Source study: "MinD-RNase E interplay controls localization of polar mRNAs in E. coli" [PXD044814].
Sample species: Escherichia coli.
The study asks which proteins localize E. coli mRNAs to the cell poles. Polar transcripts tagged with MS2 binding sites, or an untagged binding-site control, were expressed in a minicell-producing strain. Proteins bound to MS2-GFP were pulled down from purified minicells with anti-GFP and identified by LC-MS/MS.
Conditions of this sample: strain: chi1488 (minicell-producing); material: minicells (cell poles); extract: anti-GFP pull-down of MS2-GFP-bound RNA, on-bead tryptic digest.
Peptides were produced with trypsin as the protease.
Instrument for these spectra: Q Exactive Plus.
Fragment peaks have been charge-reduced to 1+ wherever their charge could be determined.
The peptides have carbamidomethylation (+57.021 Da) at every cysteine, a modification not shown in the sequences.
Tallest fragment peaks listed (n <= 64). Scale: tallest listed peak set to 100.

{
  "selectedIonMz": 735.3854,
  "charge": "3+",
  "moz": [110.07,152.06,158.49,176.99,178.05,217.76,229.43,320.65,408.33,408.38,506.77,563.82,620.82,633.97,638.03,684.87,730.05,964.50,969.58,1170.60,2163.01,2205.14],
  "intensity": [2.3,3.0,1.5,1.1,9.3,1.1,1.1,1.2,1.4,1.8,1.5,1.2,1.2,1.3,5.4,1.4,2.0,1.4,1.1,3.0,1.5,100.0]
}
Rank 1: YRNIGISAHIDAGKTTTTER
Confidence in the match: low, 60%
Measured neutral mass: 2203.134 Da
Peak identities: 110.07 [Imm-H], 506.77 [b9(2+)], 684.87 [b13(2+)], 964.50 [y9], 620.82 [b11(2+)]